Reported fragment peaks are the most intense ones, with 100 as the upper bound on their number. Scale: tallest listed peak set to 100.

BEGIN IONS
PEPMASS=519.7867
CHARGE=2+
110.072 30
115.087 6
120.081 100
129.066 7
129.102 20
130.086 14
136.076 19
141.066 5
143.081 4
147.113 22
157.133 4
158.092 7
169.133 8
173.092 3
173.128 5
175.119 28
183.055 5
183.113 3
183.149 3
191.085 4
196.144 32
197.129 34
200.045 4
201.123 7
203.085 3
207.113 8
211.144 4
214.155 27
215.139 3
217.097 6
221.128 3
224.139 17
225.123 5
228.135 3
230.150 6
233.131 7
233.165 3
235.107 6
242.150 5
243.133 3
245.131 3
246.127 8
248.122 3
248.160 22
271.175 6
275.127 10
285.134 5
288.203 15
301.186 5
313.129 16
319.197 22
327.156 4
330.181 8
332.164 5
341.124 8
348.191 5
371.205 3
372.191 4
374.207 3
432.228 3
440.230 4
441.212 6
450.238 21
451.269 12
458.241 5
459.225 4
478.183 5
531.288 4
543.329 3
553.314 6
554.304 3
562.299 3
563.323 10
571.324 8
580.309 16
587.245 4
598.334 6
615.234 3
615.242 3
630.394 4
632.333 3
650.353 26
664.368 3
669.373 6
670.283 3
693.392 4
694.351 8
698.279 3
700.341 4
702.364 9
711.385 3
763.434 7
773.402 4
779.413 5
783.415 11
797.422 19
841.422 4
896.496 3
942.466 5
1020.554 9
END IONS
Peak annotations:
  147.113 y1 +K
  248.160 y2 +T
  319.197 y3 +A
  450.238 y4 +M
  563.323 y5 +I
  650.353 y6 +S
  797.422 y7 +F
  242.150 b2 +QL
  129.102 y1-H2O
  130.086 y1-NH3
  230.150 y2-H2O
  301.186 y3-H2O
  432.228 y4-H2O
  779.413 y7-H2O
  224.139 b2-H2O
  225.123 b2-NH3
  371.205 b3-H2O
  372.191 b3-NH3
  458.241 b4-H2O
  459.225 b4-NH3
  571.324 b5-H2O
  702.364 b6-H2O
  773.402 b7-H2O
  214.155 a2
  173.092 int AT
  173.128 int SI-CO
  183.113 int SI-H2O
  201.123 int SI
  203.085 int MA
  207.113 int FS-CO
  217.097 int FS-H2O
  235.107 int FS
  245.131 int IM
  330.181 int LFS-H2O
  332.164 int SIM
  348.191 int LFS
  120.081 imm F
Putative IDs:
- QLFSIMATK: 99%
PTMs: none
Theoretical neutral mass: 1037.5580 Da
Error: +0.9 ppm
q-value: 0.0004

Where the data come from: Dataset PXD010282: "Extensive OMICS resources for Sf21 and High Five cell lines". The study's record names Spodoptera frugiperda and Trichoplusia ni. Recorded for this sample: strain: Sf21; material: cells; extract: tryptic peptides, high pH reversed-phase prefractionated; method: MaxQuant Andromeda peak list, HCD FTMS. The digesting enzyme was trypsin. The peak lists were processed by MaxQuant, which moves fragments of known charge to their 1+ m/z.